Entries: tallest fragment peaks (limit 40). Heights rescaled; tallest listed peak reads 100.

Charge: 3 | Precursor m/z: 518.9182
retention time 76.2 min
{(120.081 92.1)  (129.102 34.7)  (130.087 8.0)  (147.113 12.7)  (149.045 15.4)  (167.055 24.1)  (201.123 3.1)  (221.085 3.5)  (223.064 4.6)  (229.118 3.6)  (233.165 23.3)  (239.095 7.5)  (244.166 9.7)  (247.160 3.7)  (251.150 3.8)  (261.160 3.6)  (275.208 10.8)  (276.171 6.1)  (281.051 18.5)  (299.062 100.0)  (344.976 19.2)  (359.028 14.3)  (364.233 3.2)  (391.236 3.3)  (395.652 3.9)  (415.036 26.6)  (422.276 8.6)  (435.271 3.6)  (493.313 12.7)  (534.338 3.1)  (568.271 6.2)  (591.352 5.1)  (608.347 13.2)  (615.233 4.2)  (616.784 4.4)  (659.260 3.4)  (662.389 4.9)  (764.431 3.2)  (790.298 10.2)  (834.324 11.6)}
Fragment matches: 147.113 is y1+ +K; 275.208 is y2+ +K; 422.276 is y3+ +F; 493.313 is y4+ +A; 247.160 is y4++; 261.160 is b2+ +FL; 834.324 is b7+; 129.102 is y1-H2O+; 130.087 is y1-NH3+; 233.165 is a2+; 120.081 is immonium F
Rank 1: FLDTAFDLDAFKK, carrying an aluminium ion in place of three protons (+23.958 Da) at an undetermined site
Confidence: 90%
Protein: 2-oxoglutarate dehydrogenase complex component E1 (Ogdh, Q60597)
Residues: 1009-1021
Neutral mass: 1553.733 Da

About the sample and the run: The sample was sourced from Mus musculus. The sample: strain: NRAS-mutated mouse melanoma cells; material: cultured melanoma cells; medium: HAM F-12 with 10% fetal bovine serum; extract: anti-ARAF immunoprecipitation, on-bead tryptic digest. The digestion used trypsin. Fragmentation by HCD; spectra measured on Q Exactive HF-X.